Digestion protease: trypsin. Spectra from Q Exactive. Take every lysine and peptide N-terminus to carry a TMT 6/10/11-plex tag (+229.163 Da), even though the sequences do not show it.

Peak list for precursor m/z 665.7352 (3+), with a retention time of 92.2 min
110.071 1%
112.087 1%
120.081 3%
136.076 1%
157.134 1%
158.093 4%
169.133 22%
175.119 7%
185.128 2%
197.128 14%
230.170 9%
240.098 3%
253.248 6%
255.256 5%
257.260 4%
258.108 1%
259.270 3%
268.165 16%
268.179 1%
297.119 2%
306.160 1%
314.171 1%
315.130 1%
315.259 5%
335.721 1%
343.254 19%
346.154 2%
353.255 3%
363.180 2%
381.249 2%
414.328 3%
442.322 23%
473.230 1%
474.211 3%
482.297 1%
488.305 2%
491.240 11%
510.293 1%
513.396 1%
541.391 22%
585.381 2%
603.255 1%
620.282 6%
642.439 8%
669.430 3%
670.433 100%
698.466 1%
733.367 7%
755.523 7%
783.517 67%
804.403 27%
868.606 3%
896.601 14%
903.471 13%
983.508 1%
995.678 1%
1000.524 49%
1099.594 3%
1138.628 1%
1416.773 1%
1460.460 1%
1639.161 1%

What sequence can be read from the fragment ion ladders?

The uncharged mass of the precursor at m/z 665.7352 (3+) is 1994.184 Da.

y series, reading in from the C-terminus, initial value water plus a proton (19.018):
y1 175.119: +156.101 = R
y2 306.160: +131.041 = M
y3 363.180: +57.020 = G
y4 491.240: +128.060 = Q
y5 620.282: +129.042 = E
y6 733.367: +113.085 = L/I
y7 804.403: +71.036 = A
y8 903.471: +99.068 = V
y9 1000.524: +97.053 = P
y10 1099.594: +99.070 = V
What remains between the final y ion and the whole peptide (MH+)? 895.60 = a gap (residues unknown)

Reading the b ions from the N-terminus, with a proton (1.007) as the start:
b1 343.254: +342.247 = L/I with the terminal +229.16
b2 442.322: +99.068 = V
b3 541.391: +99.069 = V
b4 670.433: +129.042 = E
b5 783.517: +113.084 = L/I
b6 896.601: +113.084 = L/I
b7 995.678: +99.077 = V

The peptide matched here is IVVELIVPVAIEQGMR; its mass is calculated as 1994.180 Da. The steps do not tell L from I, so the letters chosen there are not shown by the ladders.

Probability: 99%
Labelled peaks:
  175.119 y_1
  306.160 y_2
  363.180 y_3
  491.240 y_4
  620.282 y_5
  733.367 y_6
  804.403 y_7
  903.471 y_8
  1000.524 y_9
  1099.594 y_10
  343.254 b_1
  442.322 b_2
  541.391 b_3
  670.433 b_4
  783.517 b_5
  896.601 b_6
  995.678 b_7
  158.093 y_1-NH3
  346.154 y_3-NH3
  473.230 y_4-H2O
  474.211 y_4-NH3
  603.255 y_5-NH3
  315.259 a_1
  414.328 a_2
  513.396 a_3
  642.439 a_4
  755.523 a_5
  868.606 a_6
  157.134 internal AI-CO
  169.133 internal VP-CO
  185.128 internal AI
  197.128 internal VP
  240.098 internal EQ-H2O
  258.108 internal EQ
  268.165 internal PVA
  297.119 internal EQG-H2O
  314.171 internal AIE
  315.130 internal EQG
  381.249 internal PVAI
  510.293 internal PVAIE
  112.087 immonium R-NH3
  230.170 whole tag